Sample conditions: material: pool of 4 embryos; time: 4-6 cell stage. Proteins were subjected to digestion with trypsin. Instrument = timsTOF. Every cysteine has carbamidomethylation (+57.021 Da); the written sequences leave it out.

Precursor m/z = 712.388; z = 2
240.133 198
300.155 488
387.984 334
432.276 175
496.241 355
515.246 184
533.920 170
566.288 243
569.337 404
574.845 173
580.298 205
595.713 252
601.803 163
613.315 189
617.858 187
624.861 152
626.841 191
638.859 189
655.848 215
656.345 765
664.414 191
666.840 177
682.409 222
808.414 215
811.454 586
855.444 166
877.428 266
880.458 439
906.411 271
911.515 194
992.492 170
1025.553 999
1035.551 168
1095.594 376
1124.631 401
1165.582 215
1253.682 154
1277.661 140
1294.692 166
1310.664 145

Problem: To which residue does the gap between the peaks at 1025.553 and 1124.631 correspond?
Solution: The separation is 99.078, consistent with valine (V) at residue mass 99.068.

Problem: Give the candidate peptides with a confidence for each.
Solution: IGEVDVELHTLAK, high

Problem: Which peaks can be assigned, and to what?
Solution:
  1025.553 y9
  811.454 y7
  300.155 b3
  569.337 y5
  1124.631 y10
  496.241 b5-H2O
  682.409 y6
  655.848 y12^2
  664.414 y6-H2O
  613.315 b6
  432.276 y4
  992.492 b9
  855.444 b8
  1253.682 y11
  1310.664 y12
  1277.661 b12

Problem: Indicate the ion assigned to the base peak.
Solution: m/z 1025.553 is due to y9, that is, the last 9 residues (DVELHTLAK), charge 1+.

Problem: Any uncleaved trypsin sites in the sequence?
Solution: No missed cleavages.

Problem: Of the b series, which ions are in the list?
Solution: b3, b6, b8, b9 and b12.

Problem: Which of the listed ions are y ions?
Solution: y4, y5, y6, y7, y9, y10, y11 and y12.